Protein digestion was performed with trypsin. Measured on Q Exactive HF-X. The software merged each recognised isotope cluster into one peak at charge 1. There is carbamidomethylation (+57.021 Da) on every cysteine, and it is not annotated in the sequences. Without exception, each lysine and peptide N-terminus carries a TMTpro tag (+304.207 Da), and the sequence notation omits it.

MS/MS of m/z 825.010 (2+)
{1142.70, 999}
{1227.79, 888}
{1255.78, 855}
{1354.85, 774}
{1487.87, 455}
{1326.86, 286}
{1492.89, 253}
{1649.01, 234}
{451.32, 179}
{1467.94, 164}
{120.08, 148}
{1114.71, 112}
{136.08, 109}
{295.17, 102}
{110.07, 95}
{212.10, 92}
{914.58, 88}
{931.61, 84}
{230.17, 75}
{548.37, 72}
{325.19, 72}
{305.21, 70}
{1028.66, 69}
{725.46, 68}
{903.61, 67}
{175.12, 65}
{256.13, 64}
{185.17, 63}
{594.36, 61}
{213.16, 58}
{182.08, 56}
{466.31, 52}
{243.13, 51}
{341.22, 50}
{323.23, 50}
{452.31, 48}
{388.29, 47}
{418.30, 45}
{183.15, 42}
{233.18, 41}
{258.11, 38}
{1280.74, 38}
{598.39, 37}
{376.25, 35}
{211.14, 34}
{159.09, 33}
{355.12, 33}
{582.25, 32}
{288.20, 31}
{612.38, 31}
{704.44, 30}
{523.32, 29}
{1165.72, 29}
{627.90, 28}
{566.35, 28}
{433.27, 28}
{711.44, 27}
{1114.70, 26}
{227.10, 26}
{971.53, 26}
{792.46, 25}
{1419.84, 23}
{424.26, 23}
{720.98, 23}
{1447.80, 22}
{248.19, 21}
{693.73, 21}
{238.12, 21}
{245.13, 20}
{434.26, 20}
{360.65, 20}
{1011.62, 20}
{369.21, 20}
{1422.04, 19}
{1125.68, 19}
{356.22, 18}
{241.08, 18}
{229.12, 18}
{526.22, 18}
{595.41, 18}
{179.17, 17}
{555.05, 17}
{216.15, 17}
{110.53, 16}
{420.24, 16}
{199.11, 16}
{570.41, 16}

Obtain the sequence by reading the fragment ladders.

From precursor m/z 825.010 and charge 2+, the neutral mass comes to 1648.005 Da.

b series | from N-terminus | start H+ (1.007):
b1 418.30: +417.29 = L/I with the terminal +304.21
b(n) 931.61: +513.31 = an unresolved gap
b(n) 1028.66: +97.05 = P
b(n) 1142.70: +114.04 = N
b(n) 1255.78: +113.08 = L/I
b(n) 1354.85: +99.07 = V
b(n) 1467.94: +113.09 = L/I
Between the last b ion and the whole peptide (MH+ - H2O): 163.06 = Y

Sequence with mass gaps: L[gap 513.31]PNLVLY. L = Leu or Ile.

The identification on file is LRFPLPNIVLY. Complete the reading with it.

513.31 = RFPL (calculated 513.306)
Total: 1648.004 Da calculated, 1648.005 Da from the precursor.

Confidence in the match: high, 99%
Peaks accounted for:
mz,ion
182.08,y1
295.17,y2
418.30,b1
931.61,b5
466.31,b5++
1028.66,b6
1142.70,b7
1255.78,b8
1354.85,b9
1467.94,b10
704.44,b3-NH3
914.58,b5-NH3
1011.62,b6-NH3
1125.68,b7-NH3
725.46,b10-H2O++
903.61,a5
1114.71,a7
1227.79,a8
1326.86,a9
1649.01,precursor
183.15,int PL-CO
185.17,int IV-CO
211.14,int PL
212.10,int PN
213.16,int IV
245.13,int FP
325.19,int LPN
424.26,int PNIV
120.08,F immonium
136.08,Y immonium
305.21,tag ion